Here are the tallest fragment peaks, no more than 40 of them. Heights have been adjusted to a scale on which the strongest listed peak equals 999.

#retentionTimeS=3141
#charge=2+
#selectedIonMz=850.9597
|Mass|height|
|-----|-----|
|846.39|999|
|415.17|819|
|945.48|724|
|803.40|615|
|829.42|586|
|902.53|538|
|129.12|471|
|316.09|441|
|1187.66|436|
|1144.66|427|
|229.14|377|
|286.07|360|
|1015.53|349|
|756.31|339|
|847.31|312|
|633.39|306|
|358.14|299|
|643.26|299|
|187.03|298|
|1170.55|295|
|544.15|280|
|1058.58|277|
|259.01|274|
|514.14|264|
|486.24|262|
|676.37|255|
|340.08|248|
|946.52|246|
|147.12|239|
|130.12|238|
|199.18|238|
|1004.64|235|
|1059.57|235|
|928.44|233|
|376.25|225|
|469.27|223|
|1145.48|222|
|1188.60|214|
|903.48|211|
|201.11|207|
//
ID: VGEEVEIVGIK[Carbamyl]ETQK [fairly high]
Mods: carbamylation on K11
Molecular formula: C73H125N19O27
Backbone bonds with an ion: 9 of 14
Neutral mass: 1699.905 Da
Assigned peaks: {"y7": 846.39, "b4": 415.17, "y8": 945.48, "y7-NH3": 829.42, "a2 or y1-H2O": 129.12, "y10": 1187.66, "b3": 286.07, "b7": 756.31, "y7 isotope": 847.31, "y3-H2O": 358.14, "b6": 643.26, "y10-NH3": 1170.55, "y9": 1058.58, "b5": 514.14, "a5": 486.24, "y5": 676.37, "y8 isotope": 946.52, "y1": 147.12, "y9 isotope": 1059.57, "y8-NH3": 928.44, "y3": 376.25, "y10 isotope": 1188.60}

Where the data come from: Digest: trypsin. Spectra were acquired by HCD fragmentation; the instrument was Orbitrap Fusion. The fragment scans are low resolution (about ±0.5 m/z).